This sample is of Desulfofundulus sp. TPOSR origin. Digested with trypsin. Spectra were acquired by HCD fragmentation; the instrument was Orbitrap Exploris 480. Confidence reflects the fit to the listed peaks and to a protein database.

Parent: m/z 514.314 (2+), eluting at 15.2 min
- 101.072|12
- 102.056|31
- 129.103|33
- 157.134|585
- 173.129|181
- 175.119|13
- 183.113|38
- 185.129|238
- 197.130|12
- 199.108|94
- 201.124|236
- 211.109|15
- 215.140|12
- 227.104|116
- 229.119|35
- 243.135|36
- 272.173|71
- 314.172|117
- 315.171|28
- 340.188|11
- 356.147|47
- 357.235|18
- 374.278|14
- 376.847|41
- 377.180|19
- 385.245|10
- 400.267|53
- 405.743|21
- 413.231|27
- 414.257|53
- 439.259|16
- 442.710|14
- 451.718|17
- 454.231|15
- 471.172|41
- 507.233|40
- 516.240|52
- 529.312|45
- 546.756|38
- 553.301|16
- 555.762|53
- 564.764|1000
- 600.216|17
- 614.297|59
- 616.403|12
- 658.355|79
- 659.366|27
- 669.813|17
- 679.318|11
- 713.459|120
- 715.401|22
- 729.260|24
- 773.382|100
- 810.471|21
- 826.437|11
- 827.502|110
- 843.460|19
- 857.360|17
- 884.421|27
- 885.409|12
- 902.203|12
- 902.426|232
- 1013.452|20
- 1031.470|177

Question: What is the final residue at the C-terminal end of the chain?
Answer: Lysine [K].

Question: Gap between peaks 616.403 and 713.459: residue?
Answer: Taking the difference yields 97.056, in agreement with proline (P), residue mass 97.053.

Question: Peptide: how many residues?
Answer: The peptide has 9 residues.

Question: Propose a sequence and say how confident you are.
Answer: SINPLEVKK - 99%

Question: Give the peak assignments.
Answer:
| m/z | ion |
|---|---|
| 374.28 | y3 |
| 616.40 | y5 |
| 713.46 | y6 |
| 357.24 | y6++ |
| 827.50 | y7 |
| 414.26 | y7++ |
| 201.12 | b2 |
| 315.17 | b3 |
| 129.10 | y1-H2O |
| 810.47 | y7-NH3 |
| 405.74 | y7-NH3++ |
| 183.11 | b2-H2O |
| 173.13 | a2 |
| 102.06 | immonium E |
Likely also present: AIEVPEEDEEKPR, charge 3, m/z 514.26; its peaks: y1 175.12, b2 185.13, y2 272.17, b3 314.17, y3 400.27, y4 529.31, y5 658.36, y6 773.38, y7 902.43, y8 1031.47